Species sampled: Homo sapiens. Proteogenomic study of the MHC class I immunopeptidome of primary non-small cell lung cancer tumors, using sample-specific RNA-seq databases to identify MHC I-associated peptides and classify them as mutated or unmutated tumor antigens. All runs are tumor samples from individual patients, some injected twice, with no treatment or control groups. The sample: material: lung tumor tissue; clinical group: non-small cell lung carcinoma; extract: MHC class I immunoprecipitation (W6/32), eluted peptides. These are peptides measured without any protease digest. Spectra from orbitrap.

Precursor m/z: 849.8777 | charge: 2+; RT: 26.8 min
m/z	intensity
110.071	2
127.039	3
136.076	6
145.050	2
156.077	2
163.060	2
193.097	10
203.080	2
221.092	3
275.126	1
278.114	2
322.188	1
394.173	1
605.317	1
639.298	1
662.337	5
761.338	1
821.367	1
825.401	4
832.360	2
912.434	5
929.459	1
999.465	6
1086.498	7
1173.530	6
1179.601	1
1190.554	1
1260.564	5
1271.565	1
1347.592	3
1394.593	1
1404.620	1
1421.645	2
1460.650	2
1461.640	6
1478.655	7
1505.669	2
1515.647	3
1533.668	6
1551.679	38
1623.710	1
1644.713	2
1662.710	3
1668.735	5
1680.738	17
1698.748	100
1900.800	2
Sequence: GYGGSSSSSSYGSGRRF
Probability: 0.99
Mods: none
Theoretical neutral mass: 1697.7394 Da
Mass error: +0.9 ppm
Matched intensity: 70%
Backbone bonds with an ion: 8 of 16
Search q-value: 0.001
Neutral mass: 1697.741 Da
Order not shown by the fragments: G4-S5, S10-R15
Peak annotations:
110.071	2	?
127.039	3	?
136.076	6	imm. Y
145.050	2	?
156.077	2	?
163.060	2	?
193.097	10	a2
203.080	2	b2-H2O
221.092	3	b2
275.126	1	?
278.114	2	b3
322.188	1	y2
394.173	1	?
605.317	1	y5-NH3
639.298	1	y12²⁺
662.337	5	y6-NH3
761.338	1	?
821.367	1	y16²⁺
825.401	4	y7-NH3
832.360	2	?
912.434	5	y8-NH3
929.459	1	y8
999.465	6	y9-NH3
1086.498	7	y10-NH3
1173.530	6	y11-NH3
1179.601	1	?
1190.554	1	y11
1260.564	5	y12-NH3
1271.565	1	?
1347.592	3	y13-NH3
1394.593	1	?
1404.620	1	y14-NH3
1421.645	2	y14
1460.650	2	y15-H2O
1461.640	6	y15-NH3
1478.655	7	y15
1505.669	2	a16
1515.647	3	b16-H2O
1533.668	6	b16
1551.679	38	?
1623.710	1	y16-H2O
1644.713	2	?
1662.710	3	?
1668.735	5	?
1680.738	17	?
1698.748	100	prec
1900.800	2	?